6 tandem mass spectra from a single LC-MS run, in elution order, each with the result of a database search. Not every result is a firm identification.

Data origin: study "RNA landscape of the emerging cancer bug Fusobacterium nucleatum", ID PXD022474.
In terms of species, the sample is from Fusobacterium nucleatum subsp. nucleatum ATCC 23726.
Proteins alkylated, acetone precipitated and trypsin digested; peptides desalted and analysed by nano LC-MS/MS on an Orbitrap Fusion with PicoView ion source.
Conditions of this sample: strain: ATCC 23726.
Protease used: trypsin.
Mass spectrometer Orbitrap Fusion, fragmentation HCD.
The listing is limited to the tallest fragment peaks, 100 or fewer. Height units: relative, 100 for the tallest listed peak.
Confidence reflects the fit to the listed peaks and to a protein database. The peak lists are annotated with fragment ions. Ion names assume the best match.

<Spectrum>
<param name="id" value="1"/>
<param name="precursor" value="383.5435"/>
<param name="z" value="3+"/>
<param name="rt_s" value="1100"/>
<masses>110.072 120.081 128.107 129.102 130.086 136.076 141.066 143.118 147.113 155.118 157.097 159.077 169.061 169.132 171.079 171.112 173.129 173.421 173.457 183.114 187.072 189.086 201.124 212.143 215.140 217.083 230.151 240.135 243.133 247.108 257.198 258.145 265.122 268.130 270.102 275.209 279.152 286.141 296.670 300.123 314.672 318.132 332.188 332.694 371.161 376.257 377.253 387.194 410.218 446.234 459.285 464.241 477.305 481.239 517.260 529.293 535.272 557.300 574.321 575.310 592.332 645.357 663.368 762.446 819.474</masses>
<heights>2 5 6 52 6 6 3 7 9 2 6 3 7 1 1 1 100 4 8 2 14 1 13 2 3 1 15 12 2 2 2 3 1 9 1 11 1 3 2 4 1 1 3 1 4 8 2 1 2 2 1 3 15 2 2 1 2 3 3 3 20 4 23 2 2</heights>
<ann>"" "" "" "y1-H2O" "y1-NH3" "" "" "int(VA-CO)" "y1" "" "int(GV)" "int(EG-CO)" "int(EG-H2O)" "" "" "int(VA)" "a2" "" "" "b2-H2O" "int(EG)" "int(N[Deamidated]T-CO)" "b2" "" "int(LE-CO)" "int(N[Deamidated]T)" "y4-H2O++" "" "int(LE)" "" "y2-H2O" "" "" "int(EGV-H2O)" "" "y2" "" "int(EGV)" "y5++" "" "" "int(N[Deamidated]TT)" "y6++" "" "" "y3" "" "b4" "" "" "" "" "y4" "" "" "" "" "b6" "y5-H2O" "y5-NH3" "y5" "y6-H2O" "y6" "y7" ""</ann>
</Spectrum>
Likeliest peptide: SLEGVAN[Deamidated]TTKK
ID confidence: secure
Lower-ranked matches: none
Modified residues: deamidation on N7
Error: +0.2 ppm
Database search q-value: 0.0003

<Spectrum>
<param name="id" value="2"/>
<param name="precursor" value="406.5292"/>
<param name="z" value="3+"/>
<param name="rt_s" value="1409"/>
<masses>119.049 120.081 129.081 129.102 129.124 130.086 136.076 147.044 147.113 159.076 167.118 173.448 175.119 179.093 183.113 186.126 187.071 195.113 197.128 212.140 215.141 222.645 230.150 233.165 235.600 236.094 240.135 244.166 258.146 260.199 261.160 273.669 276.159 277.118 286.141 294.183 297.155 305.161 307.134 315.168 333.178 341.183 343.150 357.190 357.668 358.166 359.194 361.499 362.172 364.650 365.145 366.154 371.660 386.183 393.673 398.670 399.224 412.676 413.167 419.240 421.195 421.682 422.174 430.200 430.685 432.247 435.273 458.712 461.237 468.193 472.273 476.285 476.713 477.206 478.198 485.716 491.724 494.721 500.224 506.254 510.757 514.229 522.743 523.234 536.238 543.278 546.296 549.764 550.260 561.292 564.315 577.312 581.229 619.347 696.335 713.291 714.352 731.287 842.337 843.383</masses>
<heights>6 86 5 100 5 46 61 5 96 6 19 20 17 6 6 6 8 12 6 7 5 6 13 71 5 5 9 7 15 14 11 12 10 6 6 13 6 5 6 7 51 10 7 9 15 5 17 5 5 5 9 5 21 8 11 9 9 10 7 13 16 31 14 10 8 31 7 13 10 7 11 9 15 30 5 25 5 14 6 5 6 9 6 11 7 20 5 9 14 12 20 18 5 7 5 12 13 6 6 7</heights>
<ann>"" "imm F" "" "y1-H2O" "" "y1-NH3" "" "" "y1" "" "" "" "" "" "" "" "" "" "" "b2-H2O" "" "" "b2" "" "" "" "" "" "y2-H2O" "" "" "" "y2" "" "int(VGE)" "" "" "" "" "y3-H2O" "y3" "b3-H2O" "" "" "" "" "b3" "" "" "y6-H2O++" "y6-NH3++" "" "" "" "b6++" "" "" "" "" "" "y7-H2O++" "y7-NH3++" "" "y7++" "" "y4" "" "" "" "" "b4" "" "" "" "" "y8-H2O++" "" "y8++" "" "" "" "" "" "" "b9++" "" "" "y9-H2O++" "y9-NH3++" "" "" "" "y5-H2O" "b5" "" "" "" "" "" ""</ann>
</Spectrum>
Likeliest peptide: TKEIFEVGEK, carrying a calcium ion in place of two protons (+37.947 Da) at an undetermined site
ID confidence: probable
Lower-ranked matches: none

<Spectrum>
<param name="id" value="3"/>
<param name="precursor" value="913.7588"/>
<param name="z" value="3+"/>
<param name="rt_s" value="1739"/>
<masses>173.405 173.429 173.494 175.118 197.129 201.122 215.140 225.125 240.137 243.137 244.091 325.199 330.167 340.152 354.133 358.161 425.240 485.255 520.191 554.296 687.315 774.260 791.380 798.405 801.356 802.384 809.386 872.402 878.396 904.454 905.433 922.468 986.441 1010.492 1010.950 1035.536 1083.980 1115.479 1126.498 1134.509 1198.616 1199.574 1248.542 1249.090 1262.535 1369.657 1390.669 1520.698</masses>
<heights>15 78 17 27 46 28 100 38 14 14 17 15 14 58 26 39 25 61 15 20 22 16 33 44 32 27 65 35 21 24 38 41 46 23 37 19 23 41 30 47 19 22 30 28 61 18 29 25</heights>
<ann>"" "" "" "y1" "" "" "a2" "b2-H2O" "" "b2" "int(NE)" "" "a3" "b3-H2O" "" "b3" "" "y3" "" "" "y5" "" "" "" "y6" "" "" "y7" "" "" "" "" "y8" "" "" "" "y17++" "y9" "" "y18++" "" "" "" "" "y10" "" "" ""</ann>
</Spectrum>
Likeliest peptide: EIDITFNEEKEKFENANSDFYR picked at isotope +1
ID confidence: secure
Lower-ranked matches: none
Modified residues: none
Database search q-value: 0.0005

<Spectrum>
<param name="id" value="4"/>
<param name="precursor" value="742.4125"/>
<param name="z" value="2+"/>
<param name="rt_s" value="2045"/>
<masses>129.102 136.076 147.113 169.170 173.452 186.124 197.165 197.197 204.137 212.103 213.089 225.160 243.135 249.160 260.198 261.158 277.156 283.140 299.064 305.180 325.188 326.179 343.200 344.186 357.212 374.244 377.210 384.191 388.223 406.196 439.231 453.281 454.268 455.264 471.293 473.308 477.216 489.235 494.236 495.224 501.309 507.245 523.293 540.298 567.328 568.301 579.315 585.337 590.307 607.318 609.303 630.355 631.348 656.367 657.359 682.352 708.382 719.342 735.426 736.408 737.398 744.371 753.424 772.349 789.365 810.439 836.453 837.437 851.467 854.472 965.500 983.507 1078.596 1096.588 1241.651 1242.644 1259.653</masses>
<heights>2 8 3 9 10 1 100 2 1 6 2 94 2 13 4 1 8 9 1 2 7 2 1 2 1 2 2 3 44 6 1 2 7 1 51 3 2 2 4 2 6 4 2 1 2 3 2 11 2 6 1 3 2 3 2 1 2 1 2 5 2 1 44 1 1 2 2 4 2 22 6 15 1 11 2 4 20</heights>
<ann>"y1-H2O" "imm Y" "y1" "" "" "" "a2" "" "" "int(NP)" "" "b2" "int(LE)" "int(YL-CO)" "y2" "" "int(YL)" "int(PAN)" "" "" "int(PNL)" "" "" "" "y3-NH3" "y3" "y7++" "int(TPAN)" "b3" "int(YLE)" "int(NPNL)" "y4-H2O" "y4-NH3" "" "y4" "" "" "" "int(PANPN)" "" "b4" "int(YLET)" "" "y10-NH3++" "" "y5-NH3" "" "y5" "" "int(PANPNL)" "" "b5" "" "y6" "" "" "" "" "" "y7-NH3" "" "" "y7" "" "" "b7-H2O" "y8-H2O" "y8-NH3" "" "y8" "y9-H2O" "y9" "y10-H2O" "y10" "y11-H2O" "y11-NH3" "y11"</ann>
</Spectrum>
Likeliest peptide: [Delta:H(2)C(2)]-VVYLETPANPNLK
ID confidence: probable
Lower-ranked matches: none
Modified residues: an acetaldehyde adduct on the N-terminus
Error: +1.5 ppm
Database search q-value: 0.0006

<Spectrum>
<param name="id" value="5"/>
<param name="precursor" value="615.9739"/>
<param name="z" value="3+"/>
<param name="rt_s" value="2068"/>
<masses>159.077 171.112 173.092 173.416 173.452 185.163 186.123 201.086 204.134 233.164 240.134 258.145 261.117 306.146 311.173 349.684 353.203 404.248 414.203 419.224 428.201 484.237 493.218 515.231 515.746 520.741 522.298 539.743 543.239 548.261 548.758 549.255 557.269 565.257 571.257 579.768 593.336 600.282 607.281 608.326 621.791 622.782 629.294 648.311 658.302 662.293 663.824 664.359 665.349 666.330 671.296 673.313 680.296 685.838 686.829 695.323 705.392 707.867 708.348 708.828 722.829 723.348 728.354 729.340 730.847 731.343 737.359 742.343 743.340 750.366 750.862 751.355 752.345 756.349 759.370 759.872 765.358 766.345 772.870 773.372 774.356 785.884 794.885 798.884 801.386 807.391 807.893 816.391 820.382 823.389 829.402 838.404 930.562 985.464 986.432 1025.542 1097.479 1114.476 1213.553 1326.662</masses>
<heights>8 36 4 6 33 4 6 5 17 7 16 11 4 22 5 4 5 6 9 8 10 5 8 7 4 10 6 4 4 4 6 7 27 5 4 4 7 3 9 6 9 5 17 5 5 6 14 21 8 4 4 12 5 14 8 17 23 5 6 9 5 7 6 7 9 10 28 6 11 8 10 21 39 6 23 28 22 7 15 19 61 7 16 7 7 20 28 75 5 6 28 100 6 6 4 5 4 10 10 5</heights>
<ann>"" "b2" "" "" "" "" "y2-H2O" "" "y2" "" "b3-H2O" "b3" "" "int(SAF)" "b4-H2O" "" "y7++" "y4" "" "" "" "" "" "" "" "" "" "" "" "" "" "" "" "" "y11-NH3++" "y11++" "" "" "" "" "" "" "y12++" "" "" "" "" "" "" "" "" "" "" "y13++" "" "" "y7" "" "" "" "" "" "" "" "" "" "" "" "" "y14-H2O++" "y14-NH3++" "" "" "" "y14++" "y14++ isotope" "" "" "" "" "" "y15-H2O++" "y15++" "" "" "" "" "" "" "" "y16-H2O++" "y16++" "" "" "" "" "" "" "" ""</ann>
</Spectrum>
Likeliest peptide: GISAFIVEANTPGFSIGK plus a calcium ion in place of two protons (+37.947 Da), site not determined
ID confidence: probable
Lower-ranked matches: none

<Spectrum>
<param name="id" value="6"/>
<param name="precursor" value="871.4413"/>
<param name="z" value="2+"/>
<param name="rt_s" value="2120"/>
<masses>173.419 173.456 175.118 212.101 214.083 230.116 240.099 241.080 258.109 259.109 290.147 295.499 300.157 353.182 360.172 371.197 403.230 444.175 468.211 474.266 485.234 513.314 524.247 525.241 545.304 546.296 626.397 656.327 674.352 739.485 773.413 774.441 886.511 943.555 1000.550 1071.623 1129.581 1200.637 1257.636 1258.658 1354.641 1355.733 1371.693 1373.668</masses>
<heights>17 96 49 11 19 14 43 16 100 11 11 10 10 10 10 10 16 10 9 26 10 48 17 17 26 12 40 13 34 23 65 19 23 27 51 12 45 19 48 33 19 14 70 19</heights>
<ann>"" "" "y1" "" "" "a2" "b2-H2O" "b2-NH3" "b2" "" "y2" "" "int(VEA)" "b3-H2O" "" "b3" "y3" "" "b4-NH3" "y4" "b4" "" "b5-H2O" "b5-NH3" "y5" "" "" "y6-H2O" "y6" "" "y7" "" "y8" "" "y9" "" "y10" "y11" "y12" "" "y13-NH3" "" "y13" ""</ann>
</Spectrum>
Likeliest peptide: [Acetyl]-TNINGAENIVEAAIDR
ID confidence: uncertain
Lower-ranked matches: none